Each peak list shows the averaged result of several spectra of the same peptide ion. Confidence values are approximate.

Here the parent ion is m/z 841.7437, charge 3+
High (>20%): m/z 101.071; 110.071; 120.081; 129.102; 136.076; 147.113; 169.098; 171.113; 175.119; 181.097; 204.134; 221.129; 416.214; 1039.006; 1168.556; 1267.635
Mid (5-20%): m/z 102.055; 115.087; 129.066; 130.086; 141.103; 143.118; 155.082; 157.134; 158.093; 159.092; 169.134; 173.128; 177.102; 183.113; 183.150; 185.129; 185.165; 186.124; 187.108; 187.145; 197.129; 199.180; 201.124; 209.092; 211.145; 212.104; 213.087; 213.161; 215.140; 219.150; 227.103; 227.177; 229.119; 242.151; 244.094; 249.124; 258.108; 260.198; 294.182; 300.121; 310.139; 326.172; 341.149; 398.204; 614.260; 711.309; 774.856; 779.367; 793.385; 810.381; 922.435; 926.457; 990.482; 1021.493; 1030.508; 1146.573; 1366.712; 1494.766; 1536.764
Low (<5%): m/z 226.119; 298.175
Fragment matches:
mz,ion
101.071,Imm-Q
102.055,Imm-E
120.081,Imm-F
129.102,y1-H2O
130.086,y1-NH3
147.113,y1
159.092,Imm-W
186.124,y2-H2O
187.108,y2-NH3
204.134,y2
221.129,a2
249.124,b2
300.121,int. PDS
310.139,int. PPD
341.149,y3
614.260,int. PDSWQ
711.309,int. PPDSWQ
793.385,y7
922.435,y8
990.482,y17^2
1021.493,y9
1030.508,y18-NH3^2
1039.006,y18^2
1168.556,y10
1267.635,y11
1366.712,y12
1494.766,y13
Top hit: TFPTPPDSWQVVFVEQNLPDGK with a sodium ion in place of a proton (+21.982 Da) (unlocalised) (prob. 99%)

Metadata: The material is from Escherichia coli. The fragments were produced by HCD.